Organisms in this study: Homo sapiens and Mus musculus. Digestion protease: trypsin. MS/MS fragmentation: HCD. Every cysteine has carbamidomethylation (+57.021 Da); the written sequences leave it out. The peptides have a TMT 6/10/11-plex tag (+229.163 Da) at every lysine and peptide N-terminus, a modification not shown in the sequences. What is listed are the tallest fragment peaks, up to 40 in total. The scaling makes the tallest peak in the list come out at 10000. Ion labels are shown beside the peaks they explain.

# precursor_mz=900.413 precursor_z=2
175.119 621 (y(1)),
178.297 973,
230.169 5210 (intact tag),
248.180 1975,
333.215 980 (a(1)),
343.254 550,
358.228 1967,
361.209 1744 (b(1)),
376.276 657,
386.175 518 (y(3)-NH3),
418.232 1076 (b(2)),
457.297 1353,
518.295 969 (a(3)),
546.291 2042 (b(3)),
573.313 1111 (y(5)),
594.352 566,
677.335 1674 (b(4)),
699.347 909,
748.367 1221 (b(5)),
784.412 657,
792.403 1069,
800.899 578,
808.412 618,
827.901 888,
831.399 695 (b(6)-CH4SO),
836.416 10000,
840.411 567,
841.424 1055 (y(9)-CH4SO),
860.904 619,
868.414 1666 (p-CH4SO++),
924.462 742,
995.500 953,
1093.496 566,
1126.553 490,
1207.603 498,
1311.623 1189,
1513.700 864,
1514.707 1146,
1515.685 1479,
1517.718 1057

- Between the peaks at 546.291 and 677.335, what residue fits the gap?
  For a gap of 131.044, the match is methionine (M), with residue mass 131.040.

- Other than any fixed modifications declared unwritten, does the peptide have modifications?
  Yes, modified as follows: oxidation on M6 and oxidation on M10.

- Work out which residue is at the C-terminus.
  R, arginine.

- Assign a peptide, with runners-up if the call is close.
  MGQMAM(ox)GGAM(ox)GINNR
Conf.: 0.99

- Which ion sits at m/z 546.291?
  The m/z 546.291 peak is b(3), meaning the first 3 residues (MGQ), charge 1+.

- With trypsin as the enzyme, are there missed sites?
  Zero.

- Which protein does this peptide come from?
  Non-POU domain-containing octamer-binding protein (NONO, Q15233, Homo sapiens), residues 384 to 398 (not unique: other genes encoding it, 1).

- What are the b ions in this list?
  b1, b2, b3, b4 and b5.